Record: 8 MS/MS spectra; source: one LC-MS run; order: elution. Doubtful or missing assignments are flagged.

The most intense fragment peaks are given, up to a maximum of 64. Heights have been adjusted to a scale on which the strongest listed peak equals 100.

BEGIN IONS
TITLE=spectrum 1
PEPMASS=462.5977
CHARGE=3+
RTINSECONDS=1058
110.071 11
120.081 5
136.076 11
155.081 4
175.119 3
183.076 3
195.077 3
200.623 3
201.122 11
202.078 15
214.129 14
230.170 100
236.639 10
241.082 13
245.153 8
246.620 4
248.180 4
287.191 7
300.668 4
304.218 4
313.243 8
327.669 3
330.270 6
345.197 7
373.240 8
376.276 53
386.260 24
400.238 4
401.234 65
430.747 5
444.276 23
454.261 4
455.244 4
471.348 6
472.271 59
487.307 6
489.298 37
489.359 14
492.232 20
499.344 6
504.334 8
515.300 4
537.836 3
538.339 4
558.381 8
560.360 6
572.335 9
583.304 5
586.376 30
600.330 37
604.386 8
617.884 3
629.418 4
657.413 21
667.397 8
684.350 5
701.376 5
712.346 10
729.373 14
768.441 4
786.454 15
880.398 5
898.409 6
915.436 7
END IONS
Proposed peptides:
  [+229.1629]-GNAQEAD[-18.0106]IK[+229.1629]	fairly confident, 85%
Annotation:
ion	m/z
intact tag	230.170
b1	287.191
a2	373.240
y1	376.276
b2	401.234
a3	444.276
b3-H2O	454.261
b3-NH3	455.244
y2-H2O	471.348
b3	472.271
y2	489.359
a4	572.335
b4-NH3	583.304
y3	586.376
b4	600.330
y4	657.413
a5	701.376
b5-NH3	712.346
b5	729.373
y5-H2O	768.441
y5	786.454
b7-NH3	880.398

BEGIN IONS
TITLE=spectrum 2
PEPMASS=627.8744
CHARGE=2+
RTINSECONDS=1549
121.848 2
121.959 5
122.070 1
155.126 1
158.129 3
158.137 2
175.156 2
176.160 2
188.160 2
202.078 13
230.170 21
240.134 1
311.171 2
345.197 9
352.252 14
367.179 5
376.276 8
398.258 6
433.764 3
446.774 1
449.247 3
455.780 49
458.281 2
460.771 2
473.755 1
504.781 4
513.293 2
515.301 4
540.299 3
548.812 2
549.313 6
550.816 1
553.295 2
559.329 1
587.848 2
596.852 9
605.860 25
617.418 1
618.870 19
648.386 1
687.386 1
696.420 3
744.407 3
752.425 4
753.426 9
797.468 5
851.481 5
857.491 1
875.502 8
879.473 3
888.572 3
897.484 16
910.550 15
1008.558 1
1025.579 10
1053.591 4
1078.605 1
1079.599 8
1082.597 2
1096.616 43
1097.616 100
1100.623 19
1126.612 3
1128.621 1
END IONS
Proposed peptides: not identified

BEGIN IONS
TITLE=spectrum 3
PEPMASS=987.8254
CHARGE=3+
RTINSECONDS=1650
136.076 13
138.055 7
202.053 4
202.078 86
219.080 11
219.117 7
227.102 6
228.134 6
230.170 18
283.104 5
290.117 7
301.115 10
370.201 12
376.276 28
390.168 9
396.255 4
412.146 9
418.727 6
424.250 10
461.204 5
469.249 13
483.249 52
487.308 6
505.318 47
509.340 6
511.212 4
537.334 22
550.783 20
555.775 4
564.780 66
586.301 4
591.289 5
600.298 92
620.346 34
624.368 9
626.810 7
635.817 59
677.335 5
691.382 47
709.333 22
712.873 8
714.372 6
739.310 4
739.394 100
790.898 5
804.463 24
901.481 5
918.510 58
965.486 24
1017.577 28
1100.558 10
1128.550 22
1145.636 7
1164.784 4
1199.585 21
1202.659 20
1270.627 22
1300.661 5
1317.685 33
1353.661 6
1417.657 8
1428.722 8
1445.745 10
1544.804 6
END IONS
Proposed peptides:
  [+229.1629]-GHISDPEYAAM[+15.9949]VQN[+0.9840]GQVNLADEK[+229.1629]	fairly confident, 90%
Annotation:
ion	m/z
Imm-Y	136.076
int(AM[+15.9949])	219.080
int(PE)	227.102
int(VQ)	228.134
intact tag	230.170
int(AAM[+15.9949])	290.117
int(QN[+0.9840]G)	301.115
b5²⁺	370.201
y1	376.276
int(PEY)	390.168
a2	396.255
b6²⁺	418.727
b2	424.250
int(PEYA)	461.204
b7²⁺	483.249
y2-H2O	487.308
y2	505.318
a3	509.340
b3	537.334
b8-H2O²⁺	555.775
b8²⁺	564.780
b9-H2O²⁺	591.289
b9²⁺	600.298
y3	620.346
b4	624.368
b10-H2O²⁺	626.810
b10²⁺	635.817
y4	691.382
b11²⁺	709.333
y11-H2O²⁺	714.372
b5	739.394
y5	804.463
y6-NH3	901.481
y6	918.510
b7	965.486
y7	1017.577
a8	1100.558
b8	1128.550
y8	1145.636
b9	1199.585
y9	1202.659
b10	1270.627
y10-NH3	1300.661
y10	1317.685
b11-CH4SO	1353.661
b11	1417.657
y11-NH3	1428.722
y11	1445.745
y12	1544.804

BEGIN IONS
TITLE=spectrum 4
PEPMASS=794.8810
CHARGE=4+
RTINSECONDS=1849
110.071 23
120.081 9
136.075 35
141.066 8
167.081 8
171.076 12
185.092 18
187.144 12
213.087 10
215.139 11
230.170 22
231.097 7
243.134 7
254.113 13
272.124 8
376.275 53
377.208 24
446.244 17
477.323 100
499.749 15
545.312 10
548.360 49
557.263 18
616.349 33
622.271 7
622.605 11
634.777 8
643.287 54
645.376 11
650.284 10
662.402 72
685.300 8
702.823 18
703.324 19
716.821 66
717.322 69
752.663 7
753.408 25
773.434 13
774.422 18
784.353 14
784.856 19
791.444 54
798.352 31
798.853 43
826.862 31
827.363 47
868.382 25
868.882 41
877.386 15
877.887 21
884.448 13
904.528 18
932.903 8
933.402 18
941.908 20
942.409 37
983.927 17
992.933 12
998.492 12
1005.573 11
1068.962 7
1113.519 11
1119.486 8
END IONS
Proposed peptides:
  [+229.1629]-TDVAHMNN[+0.9840]GDFYGTETSTTLENATK[+229.1629]	confident, 99%
Annotation:
ion	m/z
Imm-H	110.071
Imm-F	120.081
Imm-Y	136.075
int(TL-CO)	187.144
int(TE-H2O)	213.087
int(TL)	215.139
intact tag	230.170
int(TE)	231.097
int(LE)	243.134
y1	376.275
b5²⁺	377.208
b2	446.244
y2	477.323
b7²⁺	499.749
b3	545.312
y3	548.360
b8²⁺	557.263
b4	616.349
b10-NH3²⁺	634.777
b10²⁺	643.287
y4-NH3	645.376
y4	662.402
b11²⁺	716.821
b11²⁺ 13C	717.322
b5	753.408
y5-H2O	773.434
y5-NH3	774.422
y5	791.444
b12²⁺	798.352
b12²⁺ 13C	798.853
b13²⁺	826.862
b13²⁺ 13C	827.363
b14-H2O²⁺	868.382
b14-NH3²⁺	868.882
b14²⁺	877.386
b14²⁺ 13C	877.887
b6	884.448
y6	904.528
b15-H2O²⁺	932.903
b15-NH3²⁺	933.402
b15²⁺	941.908
b15²⁺ 13C	942.409
b16-NH3²⁺	983.927
b7	998.492
y7	1005.573
b8	1113.519

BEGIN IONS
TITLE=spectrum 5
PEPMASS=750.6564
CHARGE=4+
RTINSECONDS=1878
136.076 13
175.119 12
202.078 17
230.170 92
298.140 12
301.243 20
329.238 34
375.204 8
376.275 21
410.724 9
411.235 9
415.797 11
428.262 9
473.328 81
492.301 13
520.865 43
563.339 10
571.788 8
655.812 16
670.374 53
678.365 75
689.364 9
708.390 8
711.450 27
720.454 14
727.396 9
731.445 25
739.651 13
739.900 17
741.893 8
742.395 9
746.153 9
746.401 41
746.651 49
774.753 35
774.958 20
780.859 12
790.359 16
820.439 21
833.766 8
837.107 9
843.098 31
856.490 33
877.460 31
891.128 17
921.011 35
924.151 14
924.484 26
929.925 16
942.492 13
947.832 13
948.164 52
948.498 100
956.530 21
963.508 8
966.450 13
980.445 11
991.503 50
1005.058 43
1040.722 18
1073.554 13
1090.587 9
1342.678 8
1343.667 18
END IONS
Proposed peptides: no peptide assigned

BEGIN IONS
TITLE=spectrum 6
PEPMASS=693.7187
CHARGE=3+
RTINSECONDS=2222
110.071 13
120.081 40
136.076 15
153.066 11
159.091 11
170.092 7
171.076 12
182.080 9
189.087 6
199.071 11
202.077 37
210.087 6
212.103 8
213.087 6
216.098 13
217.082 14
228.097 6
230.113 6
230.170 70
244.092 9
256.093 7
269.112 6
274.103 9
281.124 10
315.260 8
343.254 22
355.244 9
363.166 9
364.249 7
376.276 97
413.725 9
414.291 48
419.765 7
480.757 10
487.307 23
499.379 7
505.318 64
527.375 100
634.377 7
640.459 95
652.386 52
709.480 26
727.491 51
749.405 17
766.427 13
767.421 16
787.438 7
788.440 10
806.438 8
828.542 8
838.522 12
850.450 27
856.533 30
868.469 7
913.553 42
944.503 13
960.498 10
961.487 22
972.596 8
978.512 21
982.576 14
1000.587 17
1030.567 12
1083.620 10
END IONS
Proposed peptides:
  [+229.1629]-LALLSEGSTQTN[-17.0265]FEK[+229.1629]	tentative, 45%
  [+229.1629]-LALLSEGSTQ[-17.0265]TNFEK[+229.1629]	doubtful, 20%
Annotation (best match):
ion	m/z
Imm-F	120.081
int(TN[-17.0265]-CO)	171.076
int(ST)	189.087
int(TN[-17.0265])	199.071
int(TQ-H2O)	212.103
int(SE)	217.082
int(TQ)	230.113
intact tag	230.170
int(SEG-H2O)	256.093
int(SEG)	274.103
a1	315.260
b1	343.254
y1	376.276
b2	414.291
y6-H2O²⁺	480.757
y2-H2O	487.307
a3	499.379
y2	505.318
b3	527.375
y3-H2O	634.377
b4	640.459
y3	652.386
b5-H2O	709.480
b5	727.491
y4	749.405
a6	828.542
b6-H2O	838.522
y5	850.450
b6	856.533
b7	913.553
y6-H2O	960.498
y6-NH3	961.487
a8	972.596
y6	978.512
b8-H2O	982.576
b8	1000.587
b9-H2O	1083.620

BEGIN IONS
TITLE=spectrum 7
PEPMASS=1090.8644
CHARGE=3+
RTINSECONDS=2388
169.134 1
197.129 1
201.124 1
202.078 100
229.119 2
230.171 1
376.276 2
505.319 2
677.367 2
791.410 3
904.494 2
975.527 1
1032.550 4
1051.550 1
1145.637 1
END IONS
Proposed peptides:
  DLLSTYEYDGDNSPVIQGSALGALNGDEK[+229.1629]	fairly confident, 90%
Annotation:
ion	m/z
a2	201.124
b2	229.119
intact tag	230.171
y1	376.276
y2	505.319
y4	677.367
y5	791.410
y6	904.494
y7	975.527
y8	1032.550
y9	1145.637

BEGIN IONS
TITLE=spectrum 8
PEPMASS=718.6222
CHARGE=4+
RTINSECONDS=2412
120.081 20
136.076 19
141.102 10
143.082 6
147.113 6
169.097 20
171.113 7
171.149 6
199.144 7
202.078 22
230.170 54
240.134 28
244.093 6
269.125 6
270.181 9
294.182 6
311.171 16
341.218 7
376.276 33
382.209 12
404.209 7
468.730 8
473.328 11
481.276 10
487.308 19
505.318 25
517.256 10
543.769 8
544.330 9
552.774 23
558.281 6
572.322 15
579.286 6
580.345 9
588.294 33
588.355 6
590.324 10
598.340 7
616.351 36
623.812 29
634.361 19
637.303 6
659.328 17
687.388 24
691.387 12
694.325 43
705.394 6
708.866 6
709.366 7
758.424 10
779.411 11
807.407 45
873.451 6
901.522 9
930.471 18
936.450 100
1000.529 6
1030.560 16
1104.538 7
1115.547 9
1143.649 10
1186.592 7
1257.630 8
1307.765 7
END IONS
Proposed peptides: not identified

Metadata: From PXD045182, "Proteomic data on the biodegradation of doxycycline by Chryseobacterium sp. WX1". Derived from Chryseobacterium sp. P567. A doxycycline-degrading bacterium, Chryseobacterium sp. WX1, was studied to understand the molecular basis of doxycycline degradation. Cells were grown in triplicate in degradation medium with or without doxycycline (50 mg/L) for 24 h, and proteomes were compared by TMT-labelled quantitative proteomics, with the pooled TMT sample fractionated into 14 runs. Conditions of this sample: strain: WX1; material: cells; time: 24 h; medium: doxycycline degradation medium. Enzyme used for proteolysis: trypsin. Peptides were fragmented with HCD and the spectra were recorded on Orbitrap Exploris 480.